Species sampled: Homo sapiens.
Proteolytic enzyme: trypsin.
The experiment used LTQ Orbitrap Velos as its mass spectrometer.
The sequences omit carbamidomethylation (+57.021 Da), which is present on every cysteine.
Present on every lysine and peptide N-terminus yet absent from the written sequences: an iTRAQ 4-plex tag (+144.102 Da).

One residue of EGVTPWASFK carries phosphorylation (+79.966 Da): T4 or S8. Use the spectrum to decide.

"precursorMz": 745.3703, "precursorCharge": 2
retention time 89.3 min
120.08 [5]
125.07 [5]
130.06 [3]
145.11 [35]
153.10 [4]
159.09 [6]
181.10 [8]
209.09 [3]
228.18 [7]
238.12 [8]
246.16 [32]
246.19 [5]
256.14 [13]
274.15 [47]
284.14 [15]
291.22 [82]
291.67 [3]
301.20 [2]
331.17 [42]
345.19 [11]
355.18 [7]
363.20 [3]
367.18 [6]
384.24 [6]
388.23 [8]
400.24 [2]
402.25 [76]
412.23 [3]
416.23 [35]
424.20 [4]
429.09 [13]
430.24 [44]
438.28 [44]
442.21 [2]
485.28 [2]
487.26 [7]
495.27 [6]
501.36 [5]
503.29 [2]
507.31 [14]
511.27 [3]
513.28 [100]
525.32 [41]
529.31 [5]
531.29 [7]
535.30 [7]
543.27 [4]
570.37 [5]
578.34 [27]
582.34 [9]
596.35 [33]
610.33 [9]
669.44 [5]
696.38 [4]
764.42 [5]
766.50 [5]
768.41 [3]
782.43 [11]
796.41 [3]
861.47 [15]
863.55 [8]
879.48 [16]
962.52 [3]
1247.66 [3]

The modification sits at T4, so the peptide is EGVT(+79.97)PWASFK. Take y3 at 525.32, y4 at 596.35 and y6 at 879.48: this evidence fits T4 and not S8.

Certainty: 99%
Fragment annotation: 291.22 (y1) | 438.28 (y2) | 525.32 (y3) | 596.35 (y4) | 782.43 (y5) | 879.48 (y6) | 274.15 (b1) | 331.17 (b2) | 430.24 (b3) | 507.31 (y3-H2O) | 578.34 (y4-H2O) | 764.42 (y5-H2O) | 861.47 (y6-H2O) | 962.52 (y7-H3PO4) | 412.23 (b3-H2O) | 513.28 (b4-H3PO4) | 610.33 (b5-H3PO4) | 796.41 (b6-H3PO4) | 246.16 (a1) | 402.25 (a3) | 696.38 (parent-H3PO4++) | 256.14 (internal-PW-CO) | 284.14 (internal-PW) | 355.18 (internal-PWA) | 442.21 (internal-PWAS) | 120.08 (immonium F) | 159.09 (immonium W) | 145.11 (intact tag)